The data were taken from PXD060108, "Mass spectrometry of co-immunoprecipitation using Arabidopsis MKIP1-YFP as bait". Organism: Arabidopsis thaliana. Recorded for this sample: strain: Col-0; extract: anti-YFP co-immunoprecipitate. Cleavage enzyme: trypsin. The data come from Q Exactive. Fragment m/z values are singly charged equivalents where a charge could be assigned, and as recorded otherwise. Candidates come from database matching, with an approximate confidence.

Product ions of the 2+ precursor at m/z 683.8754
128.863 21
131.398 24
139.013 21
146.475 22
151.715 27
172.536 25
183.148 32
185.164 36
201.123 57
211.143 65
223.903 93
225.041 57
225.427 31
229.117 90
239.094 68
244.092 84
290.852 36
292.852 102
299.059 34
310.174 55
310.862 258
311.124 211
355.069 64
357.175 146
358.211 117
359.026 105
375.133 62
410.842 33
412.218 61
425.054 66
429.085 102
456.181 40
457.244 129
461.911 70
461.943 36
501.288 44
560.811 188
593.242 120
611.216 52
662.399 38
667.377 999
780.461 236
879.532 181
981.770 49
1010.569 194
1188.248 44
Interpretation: LDQMVIPIFYK
Certainty: near certain, 99%
PTMs: none | Intensity explained: 53% | Bond coverage: 7 of 10 | Order taken from the database: L1-D2, P7-I8, Y10-K11
Identified fragments: 183.15 (internal-IP-CO) | 201.12 (a2) | 211.14 (internal-IP) | 229.12 (b2) | 244.09 (internal-DQ) | 310.17 (y2) | 357.18 (b3) | 358.21 (internal-PIF) | 375.13 (internal-DQM) | 457.24 (y3) | 667.38 (y5) | 780.46 (y6) | 879.53 (y7) | 1010.57 (y8)